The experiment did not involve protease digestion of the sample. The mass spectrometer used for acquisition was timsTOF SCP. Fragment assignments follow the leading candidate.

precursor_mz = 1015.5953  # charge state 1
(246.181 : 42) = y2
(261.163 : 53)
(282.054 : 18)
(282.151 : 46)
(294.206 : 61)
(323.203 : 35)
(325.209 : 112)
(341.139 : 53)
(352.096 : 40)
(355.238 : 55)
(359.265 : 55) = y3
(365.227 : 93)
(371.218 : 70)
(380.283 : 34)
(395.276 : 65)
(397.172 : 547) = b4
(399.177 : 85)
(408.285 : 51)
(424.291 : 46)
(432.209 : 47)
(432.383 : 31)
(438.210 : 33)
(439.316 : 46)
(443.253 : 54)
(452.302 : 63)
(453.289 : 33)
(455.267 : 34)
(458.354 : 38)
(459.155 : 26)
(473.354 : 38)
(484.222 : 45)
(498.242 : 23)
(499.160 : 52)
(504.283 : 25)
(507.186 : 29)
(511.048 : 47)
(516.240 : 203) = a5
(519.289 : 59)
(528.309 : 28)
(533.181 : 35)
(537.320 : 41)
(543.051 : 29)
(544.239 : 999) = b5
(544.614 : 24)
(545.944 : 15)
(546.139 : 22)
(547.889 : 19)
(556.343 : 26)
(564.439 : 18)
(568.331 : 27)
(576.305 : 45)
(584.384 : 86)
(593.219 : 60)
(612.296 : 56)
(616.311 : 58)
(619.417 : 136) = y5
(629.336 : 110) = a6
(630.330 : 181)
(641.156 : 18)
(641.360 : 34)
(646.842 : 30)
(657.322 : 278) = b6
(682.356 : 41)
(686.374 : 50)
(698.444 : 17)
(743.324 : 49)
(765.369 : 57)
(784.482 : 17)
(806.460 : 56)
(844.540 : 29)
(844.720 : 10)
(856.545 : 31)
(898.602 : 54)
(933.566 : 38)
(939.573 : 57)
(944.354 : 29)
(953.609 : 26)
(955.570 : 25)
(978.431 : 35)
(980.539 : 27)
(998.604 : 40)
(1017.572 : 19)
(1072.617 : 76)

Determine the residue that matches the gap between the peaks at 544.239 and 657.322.
They sit 113.083 apart, and that matches leucine or isoleucine (L/I) (residue mass 113.084).

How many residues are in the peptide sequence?
9 residues in total.

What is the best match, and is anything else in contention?
(-17.03)-QLGDFLIKV (firm, 99%)

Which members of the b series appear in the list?
b4, b5 and b6.

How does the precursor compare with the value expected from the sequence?
With a calculated m/z of 1015.5823, the error comes to +12.8 ppm.

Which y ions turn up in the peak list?
y2, y3 and y5.